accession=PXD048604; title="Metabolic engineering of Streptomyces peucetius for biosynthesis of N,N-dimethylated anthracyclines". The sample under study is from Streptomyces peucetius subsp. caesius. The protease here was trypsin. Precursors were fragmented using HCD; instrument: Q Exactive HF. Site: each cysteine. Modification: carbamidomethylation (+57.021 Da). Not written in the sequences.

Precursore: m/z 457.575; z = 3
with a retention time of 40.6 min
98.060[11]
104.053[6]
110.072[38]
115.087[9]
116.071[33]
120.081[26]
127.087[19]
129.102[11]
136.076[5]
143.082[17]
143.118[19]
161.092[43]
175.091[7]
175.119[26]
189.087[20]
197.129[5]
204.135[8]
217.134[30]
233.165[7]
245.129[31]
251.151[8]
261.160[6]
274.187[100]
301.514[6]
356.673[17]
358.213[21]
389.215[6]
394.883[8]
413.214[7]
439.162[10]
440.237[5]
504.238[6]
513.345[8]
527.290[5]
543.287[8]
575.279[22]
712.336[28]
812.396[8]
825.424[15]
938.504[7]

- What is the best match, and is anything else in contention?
  TSPFLLHADDVR
Conf.: 99%

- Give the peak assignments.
  y2: 274.187
a2: 161.092
imm H: 110.072
internal PF: 245.129
internal PF-28: 217.134
y6: 712.336
y1: 175.119
imm F: 120.081
y5: 575.279
internal PFL: 358.213
b2: 189.087
y6(2+): 356.673
y7: 825.424
y9(2+): 543.287
y10(3+): 394.883
internal LH: 251.151
y7(2+): 413.214
internal FL-28: 233.165
y8: 938.504
y3: 389.215
y4: 504.238
internal FL: 261.160